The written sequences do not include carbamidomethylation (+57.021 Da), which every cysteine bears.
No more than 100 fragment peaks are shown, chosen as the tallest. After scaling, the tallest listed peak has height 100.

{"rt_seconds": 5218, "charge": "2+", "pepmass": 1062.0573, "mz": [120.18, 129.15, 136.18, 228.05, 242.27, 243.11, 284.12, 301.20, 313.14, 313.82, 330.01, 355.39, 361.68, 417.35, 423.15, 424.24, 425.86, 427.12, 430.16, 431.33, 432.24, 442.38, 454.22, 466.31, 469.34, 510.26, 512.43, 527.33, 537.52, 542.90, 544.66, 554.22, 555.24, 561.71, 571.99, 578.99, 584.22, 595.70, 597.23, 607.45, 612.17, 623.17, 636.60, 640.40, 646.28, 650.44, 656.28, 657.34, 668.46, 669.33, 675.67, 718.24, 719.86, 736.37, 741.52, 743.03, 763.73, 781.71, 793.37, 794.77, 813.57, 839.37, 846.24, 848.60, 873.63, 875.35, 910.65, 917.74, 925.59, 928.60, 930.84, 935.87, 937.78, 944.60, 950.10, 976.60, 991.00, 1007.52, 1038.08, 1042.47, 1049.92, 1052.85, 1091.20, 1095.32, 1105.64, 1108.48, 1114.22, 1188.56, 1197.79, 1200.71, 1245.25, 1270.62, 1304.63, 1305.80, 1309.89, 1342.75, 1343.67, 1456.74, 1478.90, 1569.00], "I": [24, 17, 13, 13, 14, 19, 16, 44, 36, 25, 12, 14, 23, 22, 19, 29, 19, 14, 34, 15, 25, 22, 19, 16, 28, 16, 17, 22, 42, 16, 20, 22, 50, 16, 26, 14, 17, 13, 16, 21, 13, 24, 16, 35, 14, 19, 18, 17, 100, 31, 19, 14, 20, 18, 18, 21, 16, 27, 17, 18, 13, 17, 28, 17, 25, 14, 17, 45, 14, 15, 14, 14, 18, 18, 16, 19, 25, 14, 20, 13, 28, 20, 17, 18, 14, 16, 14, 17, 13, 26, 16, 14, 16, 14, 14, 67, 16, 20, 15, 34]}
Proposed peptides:
- AGLAELIIPENEPGSSIMPGK (prob. 0.99)
Modified residues: none
Formula: C93H155N23O31S
Theoretical neutral mass: 2122.0980 Da
Matched intensity: 32%
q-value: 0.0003
Protein: Fumarate hydratase class II (fumC, A0AAX3WJ48)
Taxon: Methylorubrum extorquens
Precursor neutral mass: 2122.100 Da
Ions assigned: 668.46 = b7, 1342.75 = y13, 555.24 = b6, 301.20 = y3, 537.52 = b6-H2O, 313.14 = b4, 640.40 = a7, 1569.00 = y15, 669.33 = b7 M+1, 424.24 = b5-H2O, 781.71 = b8, 873.63 = y9, 432.24 = y4, 442.38 = b5, 527.33 = a6 or y5-H2O, 650.44 = b7-H2O, 129.15 = b2, 1343.67 = y13 M+1, 242.27 = b3, 1007.52 = b10

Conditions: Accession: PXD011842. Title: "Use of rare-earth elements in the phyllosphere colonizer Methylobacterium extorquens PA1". Sample organism: Methylorubrum extorquens PA1. Experimental condition: strain: PA1; material: bacterial cells. The digest was prepared with trypsin. Acquisition: HCD on Orbitrap Fusion. Fragment tolerance: 0.5 m/z.